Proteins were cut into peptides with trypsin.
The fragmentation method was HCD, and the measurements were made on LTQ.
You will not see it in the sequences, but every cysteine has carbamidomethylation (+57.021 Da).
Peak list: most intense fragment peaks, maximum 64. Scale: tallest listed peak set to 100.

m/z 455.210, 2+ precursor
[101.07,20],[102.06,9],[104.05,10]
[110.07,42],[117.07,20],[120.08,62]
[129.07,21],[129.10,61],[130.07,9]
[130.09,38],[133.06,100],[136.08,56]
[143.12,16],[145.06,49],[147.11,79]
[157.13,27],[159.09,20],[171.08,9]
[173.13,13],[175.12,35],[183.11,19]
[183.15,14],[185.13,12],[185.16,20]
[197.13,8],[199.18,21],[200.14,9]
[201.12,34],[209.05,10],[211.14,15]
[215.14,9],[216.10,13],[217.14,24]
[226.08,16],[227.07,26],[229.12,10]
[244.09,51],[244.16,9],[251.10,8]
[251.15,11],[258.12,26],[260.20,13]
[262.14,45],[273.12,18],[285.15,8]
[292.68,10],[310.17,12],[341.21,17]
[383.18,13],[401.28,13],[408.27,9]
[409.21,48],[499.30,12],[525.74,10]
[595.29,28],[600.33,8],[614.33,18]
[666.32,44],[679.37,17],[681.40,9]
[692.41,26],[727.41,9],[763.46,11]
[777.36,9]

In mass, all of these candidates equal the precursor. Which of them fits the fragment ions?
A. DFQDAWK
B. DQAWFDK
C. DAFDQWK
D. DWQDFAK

Answer: B
Matching b and y ions: 1 for A, 6 for B, 1 for C and 1 for D.

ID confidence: confident
Identified fragments:
147.11,y1
120.08,imm F
129.10,y1-H2O
244.09,b2
409.21,y3
262.14,y2
666.32,y5
130.09,y1-NH3
595.29,y4
227.07,b2-NH3
101.07,imm Q
159.09,imm W
226.08,b2-H2O
216.10,a2
777.36,y6-NH3